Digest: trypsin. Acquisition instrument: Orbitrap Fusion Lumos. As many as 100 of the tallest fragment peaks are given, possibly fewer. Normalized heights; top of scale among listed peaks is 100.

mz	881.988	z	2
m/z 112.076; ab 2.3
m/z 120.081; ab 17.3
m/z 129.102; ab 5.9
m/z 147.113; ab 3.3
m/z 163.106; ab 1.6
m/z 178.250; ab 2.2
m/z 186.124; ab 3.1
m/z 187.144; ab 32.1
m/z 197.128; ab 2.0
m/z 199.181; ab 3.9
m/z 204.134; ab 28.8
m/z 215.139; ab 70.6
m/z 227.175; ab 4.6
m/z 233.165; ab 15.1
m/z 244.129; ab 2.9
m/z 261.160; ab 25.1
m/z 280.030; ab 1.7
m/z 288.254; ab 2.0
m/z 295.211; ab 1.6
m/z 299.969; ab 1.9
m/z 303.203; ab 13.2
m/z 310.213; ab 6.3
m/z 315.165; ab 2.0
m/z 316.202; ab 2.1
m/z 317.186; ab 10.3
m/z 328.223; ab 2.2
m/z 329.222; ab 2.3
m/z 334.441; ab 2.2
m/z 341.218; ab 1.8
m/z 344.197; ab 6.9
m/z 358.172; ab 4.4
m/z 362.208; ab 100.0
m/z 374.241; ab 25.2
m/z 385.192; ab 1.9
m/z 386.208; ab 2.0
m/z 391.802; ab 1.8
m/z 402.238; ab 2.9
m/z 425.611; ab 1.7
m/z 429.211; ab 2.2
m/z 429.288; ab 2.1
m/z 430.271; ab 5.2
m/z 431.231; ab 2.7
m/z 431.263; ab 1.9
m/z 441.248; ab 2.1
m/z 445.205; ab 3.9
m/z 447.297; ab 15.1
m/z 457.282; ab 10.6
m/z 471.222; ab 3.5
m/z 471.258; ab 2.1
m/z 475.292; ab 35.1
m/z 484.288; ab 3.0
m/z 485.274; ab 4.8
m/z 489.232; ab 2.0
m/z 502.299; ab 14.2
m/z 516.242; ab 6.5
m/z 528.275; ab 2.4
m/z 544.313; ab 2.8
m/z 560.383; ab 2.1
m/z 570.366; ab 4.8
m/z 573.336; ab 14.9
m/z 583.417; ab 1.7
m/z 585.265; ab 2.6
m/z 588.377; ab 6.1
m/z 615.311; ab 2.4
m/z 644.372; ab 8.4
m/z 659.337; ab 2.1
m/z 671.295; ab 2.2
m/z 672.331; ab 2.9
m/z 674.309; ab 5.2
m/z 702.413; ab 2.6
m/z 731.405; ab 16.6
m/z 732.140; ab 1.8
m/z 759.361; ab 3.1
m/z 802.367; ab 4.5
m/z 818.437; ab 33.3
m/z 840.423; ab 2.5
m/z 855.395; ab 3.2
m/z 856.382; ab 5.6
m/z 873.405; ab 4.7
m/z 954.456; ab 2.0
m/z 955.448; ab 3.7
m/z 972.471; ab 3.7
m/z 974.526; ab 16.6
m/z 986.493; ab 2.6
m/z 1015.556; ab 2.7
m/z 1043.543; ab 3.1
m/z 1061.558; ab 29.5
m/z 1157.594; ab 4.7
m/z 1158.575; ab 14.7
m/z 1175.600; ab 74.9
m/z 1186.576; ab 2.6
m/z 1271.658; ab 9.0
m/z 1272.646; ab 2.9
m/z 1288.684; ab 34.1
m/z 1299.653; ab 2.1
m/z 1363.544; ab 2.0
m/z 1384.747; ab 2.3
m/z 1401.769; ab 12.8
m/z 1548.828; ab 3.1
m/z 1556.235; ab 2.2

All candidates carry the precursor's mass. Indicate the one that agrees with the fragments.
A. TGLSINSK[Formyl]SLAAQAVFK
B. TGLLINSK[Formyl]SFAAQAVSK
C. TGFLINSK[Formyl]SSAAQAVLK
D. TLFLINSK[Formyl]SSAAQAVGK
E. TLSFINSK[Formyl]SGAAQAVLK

Option D, TLFLINSK[Formyl]SSAAQAVGK. Compare the matched b and y ions: 1 for A, 1 for B, 1 for C, 20 for D and 5 for E.

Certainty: 90%
Interpreted peaks: immonium F = 120.081; y1-H2O = 129.102; y1 = 147.113; y2-H2O = 186.124; a2 = 187.144; b2-H2O = 197.128; internal-LI-CO = 199.181; y2 = 204.134; b2 = 215.139; internal-LI = 227.175; internal-LF-CO = 233.165; internal-SK[Formyl] = 244.129; internal-LF = 261.160; y3 = 303.203; internal-INS = 315.165; internal-LIN = 341.218; b3-H2O = 344.197; internal-NSK[Formyl] = 358.172; b3 = 362.208; y4 = 374.241; internal-NSK[Formyl]S = 445.205; a4 = 447.297; b4-H2O = 457.282; internal-INSK[Formyl] = 471.258; b4 = 475.292; y5-NH3 = 485.274; y5 = 502.299; a5 = 560.383; b5-H2O = 570.366; y6 = 573.336; b5 = 588.377; y7 = 644.372; b6 = 702.413; y8 = 731.405; y9 = 818.437; y10 = 974.526; y11-H2O = 1043.543; y11 = 1061.558; y12-H2O = 1157.594; y12-NH3 = 1158.575; y12 = 1175.600; y13-NH3 = 1271.658; y13 = 1288.684; y14-NH3 = 1384.747; y14 = 1401.769; y15 = 1548.828